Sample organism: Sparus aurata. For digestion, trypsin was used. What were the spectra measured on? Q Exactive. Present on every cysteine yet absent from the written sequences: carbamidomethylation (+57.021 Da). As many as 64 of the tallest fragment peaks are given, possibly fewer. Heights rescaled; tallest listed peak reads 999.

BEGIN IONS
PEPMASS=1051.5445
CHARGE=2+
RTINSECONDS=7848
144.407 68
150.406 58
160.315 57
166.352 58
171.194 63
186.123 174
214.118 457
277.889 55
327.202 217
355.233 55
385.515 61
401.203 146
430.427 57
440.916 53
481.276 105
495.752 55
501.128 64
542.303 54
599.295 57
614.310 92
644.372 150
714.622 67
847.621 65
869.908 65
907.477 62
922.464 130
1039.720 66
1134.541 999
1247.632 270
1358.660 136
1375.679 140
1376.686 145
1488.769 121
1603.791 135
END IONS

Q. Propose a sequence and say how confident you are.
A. {"NVITADIQIPDYDVEAGLR": "99%"}

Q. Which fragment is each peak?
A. 644.372 [y6], 922.464 [y8], 1134.541 [y10], 1247.632 [y11], 1375.679 [y12], 1488.769 [y13], 1603.791 [y14], 214.118 [b2], 327.202 [b3], 614.310 [b6], 1358.660 [y12-NH3], 481.276 [b5-H2O], 186.123 [a2], 355.233 [internal IQI], 401.203 [internal ITAD], 1376.686 [y12 isotope]

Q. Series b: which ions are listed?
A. b2, b3 and b6.

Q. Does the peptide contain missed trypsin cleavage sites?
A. None were missed.

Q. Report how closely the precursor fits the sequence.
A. +2.5 ppm, based on a calculated m/z of 1051.5419.